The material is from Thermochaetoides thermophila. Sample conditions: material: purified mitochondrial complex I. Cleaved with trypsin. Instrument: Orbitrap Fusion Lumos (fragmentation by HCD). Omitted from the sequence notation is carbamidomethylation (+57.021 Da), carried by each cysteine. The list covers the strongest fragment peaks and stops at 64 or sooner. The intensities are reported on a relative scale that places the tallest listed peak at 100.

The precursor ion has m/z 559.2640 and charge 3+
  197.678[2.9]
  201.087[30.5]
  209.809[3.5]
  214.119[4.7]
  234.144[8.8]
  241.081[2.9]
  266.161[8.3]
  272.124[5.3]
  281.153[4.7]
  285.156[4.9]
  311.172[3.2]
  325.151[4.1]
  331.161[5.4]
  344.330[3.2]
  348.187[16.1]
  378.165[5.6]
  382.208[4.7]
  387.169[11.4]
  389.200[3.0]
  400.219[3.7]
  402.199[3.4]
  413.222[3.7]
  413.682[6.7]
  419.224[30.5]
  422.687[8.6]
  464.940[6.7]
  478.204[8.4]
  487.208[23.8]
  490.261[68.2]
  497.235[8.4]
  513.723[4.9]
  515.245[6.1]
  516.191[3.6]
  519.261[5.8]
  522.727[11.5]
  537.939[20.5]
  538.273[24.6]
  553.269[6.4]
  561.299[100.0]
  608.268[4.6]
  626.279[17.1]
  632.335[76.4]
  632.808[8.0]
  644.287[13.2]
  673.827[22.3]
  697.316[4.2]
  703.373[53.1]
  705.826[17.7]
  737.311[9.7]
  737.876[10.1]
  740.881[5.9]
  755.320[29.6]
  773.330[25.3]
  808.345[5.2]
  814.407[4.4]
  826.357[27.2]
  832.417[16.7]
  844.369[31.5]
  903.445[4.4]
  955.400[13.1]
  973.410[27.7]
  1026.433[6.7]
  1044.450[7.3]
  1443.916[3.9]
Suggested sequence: EAKADEEAEAAAAANSK
Confidence: 99%
Modifications: none
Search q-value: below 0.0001
From protein: Early meiotic induction protein 1 (CTHT_0007440, G0RYP7)
Species: Chaetomium thermophilum
Labelled peaks: [(561.299, "y6"), (632.335, "y7"), (490.261, "y5"), (703.373, "y8"), (844.369, "b8"), (201.087, "b2"), (419.224, "y4"), (755.320, "b7-H2O"), (973.410, "b9"), (826.357, "b8-H2O"), (773.330, "b7"), (487.208, "b9 2+"), (626.279, "b6-H2O"), (832.417, "y9"), (348.187, "y3"), (644.287, "b6"), (955.400, "b9-H2O"), (522.727, "b10 2+"), (387.169, "b7 2+"), (234.144, "y2"), (422.687, "b8 2+"), (478.204, "b9-H2O 2+"), (497.235, "b5-H2O"), (1044.450, "b10"), (413.682, "b8-H2O 2+"), (1026.433, "b10-H2O"), (515.245, "b5"), (378.165, "b7-H2O 2+"), (331.161, "y3-NH3"), (272.124, "internal AEA"), (513.723, "b10-H2O 2+"), (285.156, "internal AAAA"), (281.153, "y6 2+"), (382.208, "b4-H2O"), (214.119, "internal AAA"), (903.445, "y10"), (814.407, "y9-H2O"), (400.219, "b4"), (402.199, "y4-NH3"), (311.172, "b3-H2O")]